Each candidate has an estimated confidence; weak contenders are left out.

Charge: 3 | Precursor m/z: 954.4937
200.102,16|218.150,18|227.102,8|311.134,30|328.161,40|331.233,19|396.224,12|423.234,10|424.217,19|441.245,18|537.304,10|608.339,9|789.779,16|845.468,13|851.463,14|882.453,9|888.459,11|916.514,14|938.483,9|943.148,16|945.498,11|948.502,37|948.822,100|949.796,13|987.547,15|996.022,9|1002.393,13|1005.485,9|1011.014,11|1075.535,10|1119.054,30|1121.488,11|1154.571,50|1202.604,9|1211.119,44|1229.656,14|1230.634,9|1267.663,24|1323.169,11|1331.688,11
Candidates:
#1 QAQILASEAEKAEQINQAAGEASAVLAK with a sodium ion in place of a proton (+21.982 Da) (unlocalised) (about even, 40%)
#2 another sequence or form (about even, 60%)
Annotation:
b2 200.10
y2 218.15
b3-NH3 311.13
b3 328.16
y3 331.23
y9²⁺ 423.23
b4-NH3 424.22
b4 441.25
b5-NH3 537.30
b6-NH3 608.34
y9 845.47
y10 916.51
precursor-NH3³⁺ 948.82
y11 987.55
y20²⁺ 1011.01
y21²⁺ 1075.54
y22²⁺ 1119.05
y23²⁺ 1154.57
y24-NH3²⁺ 1202.60
y24²⁺ 1211.12
y13 1229.66
y25²⁺ 1267.66
y26-NH3²⁺ 1323.17
y26²⁺ 1331.69

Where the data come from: Species in the dataset: Homo sapiens and Mus musculus. Peptides were generated by digestion with trypsin. Instrument for these spectra: Q Exactive.